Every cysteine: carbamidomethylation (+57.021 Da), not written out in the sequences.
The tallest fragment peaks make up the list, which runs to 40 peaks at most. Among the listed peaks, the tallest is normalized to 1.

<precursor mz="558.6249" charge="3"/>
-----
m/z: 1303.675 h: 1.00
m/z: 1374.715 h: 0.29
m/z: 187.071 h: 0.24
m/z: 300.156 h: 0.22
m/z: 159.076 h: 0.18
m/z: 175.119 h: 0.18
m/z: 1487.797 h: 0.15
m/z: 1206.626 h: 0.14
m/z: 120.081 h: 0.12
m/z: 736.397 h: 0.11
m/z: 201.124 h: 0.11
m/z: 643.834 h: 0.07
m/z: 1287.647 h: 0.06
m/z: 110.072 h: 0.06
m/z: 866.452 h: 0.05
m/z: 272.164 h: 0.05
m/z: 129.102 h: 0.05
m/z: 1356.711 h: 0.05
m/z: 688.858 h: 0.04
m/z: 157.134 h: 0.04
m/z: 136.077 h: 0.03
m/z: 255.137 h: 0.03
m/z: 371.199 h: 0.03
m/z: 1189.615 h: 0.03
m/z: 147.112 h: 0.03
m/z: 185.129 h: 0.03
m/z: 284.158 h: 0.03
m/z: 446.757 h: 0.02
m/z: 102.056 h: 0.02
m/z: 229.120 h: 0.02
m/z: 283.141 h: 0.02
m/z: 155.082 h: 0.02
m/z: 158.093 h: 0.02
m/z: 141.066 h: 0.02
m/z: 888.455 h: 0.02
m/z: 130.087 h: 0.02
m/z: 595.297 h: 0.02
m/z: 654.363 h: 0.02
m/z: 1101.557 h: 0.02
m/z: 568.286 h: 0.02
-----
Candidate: DALAPGQERPYSTIR
Match probability: 99%
Modifications: none | Molecular formula: C72H116N22O24 | Calculated monoisotopic mass: 1672.8533 Da | Precursor mass error: -0.2 ppm | Explained intensity: 79% | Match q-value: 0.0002 | Protein's organism: Rattus norvegicus | Observed mass: 1672.853 Da
Interpreted peaks: 175.119 is y1 +R, 736.397 is y6, 446.757 is y7^2+ +R, 1206.626 is y10 +GQE, 1303.675 is y11 +P, 1374.715 is y12 +A, 1487.797 is y13 +L, 187.071 is b2 +DA, 300.156 is b3 +L, 158.093 is y1-NH3, 595.297 is y10-NH3^2+, 643.834 is y11-NH3^2+, 1356.711 is y12-H2O, 159.076 is a2, 272.164 is a3, 155.082 is int(PG), 157.134 is int(AL-CO), 185.129 is int(AL), 283.141 is int(PGQ), 568.286 is int(PGQER), 102.056 is imm E, 136.077 is imm Y

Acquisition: organism=Rattus norvegicus. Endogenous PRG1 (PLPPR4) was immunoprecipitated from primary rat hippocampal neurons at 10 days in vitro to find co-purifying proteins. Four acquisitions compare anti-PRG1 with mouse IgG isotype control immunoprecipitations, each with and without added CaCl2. Experimental condition: material: primary hippocampal neurons, immunoprecipitate; time: 10 days in vitro. Protein digestion was performed with trypsin. Instrument: Q Exactive HF-X. Fragment peaks have been charge-reduced to 1+ wherever their charge could be determined.